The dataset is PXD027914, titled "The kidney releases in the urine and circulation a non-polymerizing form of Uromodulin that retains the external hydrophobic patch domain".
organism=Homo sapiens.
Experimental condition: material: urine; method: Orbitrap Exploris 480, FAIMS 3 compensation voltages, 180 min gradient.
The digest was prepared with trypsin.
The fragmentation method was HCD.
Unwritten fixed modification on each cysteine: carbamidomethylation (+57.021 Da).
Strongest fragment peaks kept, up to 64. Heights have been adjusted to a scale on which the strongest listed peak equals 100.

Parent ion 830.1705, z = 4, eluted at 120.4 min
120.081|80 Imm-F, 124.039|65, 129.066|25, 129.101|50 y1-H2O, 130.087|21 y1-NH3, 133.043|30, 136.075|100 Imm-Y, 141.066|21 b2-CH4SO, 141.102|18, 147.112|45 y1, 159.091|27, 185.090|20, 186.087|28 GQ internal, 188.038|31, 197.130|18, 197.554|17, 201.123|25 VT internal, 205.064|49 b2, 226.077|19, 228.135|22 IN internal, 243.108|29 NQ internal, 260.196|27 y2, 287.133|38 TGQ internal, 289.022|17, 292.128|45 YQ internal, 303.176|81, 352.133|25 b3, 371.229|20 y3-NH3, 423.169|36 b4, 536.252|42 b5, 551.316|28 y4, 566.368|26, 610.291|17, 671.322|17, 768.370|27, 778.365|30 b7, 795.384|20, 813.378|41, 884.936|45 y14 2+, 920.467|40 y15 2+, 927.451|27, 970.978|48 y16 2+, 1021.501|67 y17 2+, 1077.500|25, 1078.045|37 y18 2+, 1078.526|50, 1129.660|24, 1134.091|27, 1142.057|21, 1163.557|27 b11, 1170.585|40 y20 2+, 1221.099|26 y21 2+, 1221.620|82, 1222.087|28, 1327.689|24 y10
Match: GM[+15.9949]FAINQVTGQLTTANVIDREEQSFYQLK
Probability correct: 0.99
Competing matches: none
Modifications: oxidation on M2
Chemical formula: C145H229N39O48S
Matched intensity: 58%
Cleavages seen: 16 of 28
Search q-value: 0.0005
Source protein: Protocadherin Fat 4 (FAT4, Q6V0I7)
Location: 837-865
Stretches of unproven order: G1-M2, N6-Q7, G10-Q11, N16-D19, R20-F25, Y26-Q27